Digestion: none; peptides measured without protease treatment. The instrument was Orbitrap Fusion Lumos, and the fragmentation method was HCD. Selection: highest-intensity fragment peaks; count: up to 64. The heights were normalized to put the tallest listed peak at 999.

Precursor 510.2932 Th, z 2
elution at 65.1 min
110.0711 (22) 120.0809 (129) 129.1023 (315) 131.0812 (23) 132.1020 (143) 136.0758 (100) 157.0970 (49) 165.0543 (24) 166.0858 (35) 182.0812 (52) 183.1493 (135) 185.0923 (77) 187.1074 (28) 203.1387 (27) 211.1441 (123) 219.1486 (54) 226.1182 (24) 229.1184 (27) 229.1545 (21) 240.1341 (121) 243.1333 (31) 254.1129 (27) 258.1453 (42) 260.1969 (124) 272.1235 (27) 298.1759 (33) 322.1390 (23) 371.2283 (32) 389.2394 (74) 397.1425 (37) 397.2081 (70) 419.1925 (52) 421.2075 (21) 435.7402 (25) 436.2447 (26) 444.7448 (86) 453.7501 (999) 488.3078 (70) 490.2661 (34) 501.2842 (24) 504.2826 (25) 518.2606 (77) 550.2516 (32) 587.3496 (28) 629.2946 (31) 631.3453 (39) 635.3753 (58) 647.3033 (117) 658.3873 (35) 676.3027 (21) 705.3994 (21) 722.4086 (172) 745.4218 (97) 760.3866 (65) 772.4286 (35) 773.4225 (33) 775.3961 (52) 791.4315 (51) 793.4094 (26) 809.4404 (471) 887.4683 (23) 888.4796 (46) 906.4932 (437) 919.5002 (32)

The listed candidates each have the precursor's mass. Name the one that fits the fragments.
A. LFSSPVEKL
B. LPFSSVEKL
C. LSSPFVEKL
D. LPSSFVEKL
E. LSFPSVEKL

D: LPSSFVEKL. A count of matched b and y ions gives 10 for A, 12 for B, 11 for C, 15 for D and 10 for E.

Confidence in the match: 0.99
Peaks accounted for: 120.0809 imm. F | 132.1020 y1 | 157.0970 internal-PS-CO | 183.1493 a2 | 185.0923 internal-PS | 211.1441 b2 | 229.1184 internal-VE | 240.1341 internal-EK-H2O | 254.1129 internal-PSS-H2O | 258.1453 internal-EK | 260.1969 y2 | 272.1235 internal-PSS | 298.1759 b3 | 322.1390 internal-SSF | 371.2283 y3-H2O | 389.2394 y3 | 419.1925 internal-PSSF | 421.2075 internal-SSFV | 435.7402 b8-H2O^2 | 436.2447 b8-H2O^2+i | 444.7448 b8^2 | 453.7501 y8^2 | 488.3078 y4 | 501.2842 p-H2O^2 | 504.2826 internal-FVEK | 518.2606 internal-PSSFV | 631.3453 b6 | 635.3753 y5 | 647.3033 internal-PSSFVE | 722.4086 y6 | 760.3866 b7 | 791.4315 y7-H2O | 809.4404 y7 | 888.4796 b8 | 906.4932 y8